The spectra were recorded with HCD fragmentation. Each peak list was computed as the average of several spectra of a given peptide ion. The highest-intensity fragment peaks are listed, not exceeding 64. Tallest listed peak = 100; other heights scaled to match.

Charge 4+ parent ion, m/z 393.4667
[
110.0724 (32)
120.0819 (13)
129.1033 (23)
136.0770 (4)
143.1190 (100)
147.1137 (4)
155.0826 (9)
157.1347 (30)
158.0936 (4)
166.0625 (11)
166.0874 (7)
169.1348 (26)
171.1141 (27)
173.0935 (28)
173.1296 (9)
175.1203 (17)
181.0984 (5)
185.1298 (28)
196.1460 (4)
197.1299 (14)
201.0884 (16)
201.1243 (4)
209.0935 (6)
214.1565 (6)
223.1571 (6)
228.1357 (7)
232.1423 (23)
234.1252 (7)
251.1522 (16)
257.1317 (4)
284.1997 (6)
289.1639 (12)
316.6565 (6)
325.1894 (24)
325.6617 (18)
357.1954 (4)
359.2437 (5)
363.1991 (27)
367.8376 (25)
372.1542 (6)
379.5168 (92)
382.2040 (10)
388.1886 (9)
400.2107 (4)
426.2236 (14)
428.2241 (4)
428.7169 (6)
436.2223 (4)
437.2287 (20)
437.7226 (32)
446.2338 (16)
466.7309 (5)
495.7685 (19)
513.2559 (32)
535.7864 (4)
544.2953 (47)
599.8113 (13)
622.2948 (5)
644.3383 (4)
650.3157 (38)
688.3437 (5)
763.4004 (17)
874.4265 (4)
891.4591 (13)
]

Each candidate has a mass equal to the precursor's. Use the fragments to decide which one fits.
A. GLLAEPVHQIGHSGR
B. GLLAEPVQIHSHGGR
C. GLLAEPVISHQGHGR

Final answer: B, GLLAEPVQIHSHGGR. Ion matches (b and y): 12 for A, 18 for B and 11 for C.

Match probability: 0.99
Assigned peaks:
- 143.1190: a2
- 544.2953: y10²⁺
- 650.3157: y6
- 513.2559: y5
- 110.0724: imm(H)
- 437.7226: y8-NH3²⁺
- 157.1347: internal LA-CO
- 185.1298: internal LA
- 173.0935: internal AE-CO
- 363.1991: y10³⁺
- 171.1141: b2
- 169.1348: internal PV-CO
- 325.1894: internal PVQ
- 232.1423: y2
- 437.2287: y8-H2O²⁺
- 495.7685: y9²⁺
- 325.6617: y6²⁺
- 763.4004: y7
- 175.1203: y1
- 201.0884: internal AE
- 446.2338: y8²⁺
- 251.1522: internal IH
- 197.1299: internal PV
- 426.2236: y4
- 891.4591: y8
- 599.8113: y11-H2O²⁺
- 289.1639: y3
- 382.2040: y7²⁺
- 228.1357: internal VQ
- 284.1997: b3
- 316.6565: y6-H2O²⁺
- 223.1571: internal IH-CO
- 257.1317: y5²⁺
- 158.0936: y1-NH3
- 644.3383: y12²⁺
- 535.7864: y10-NH3²⁺
- 874.4265: y8-NH3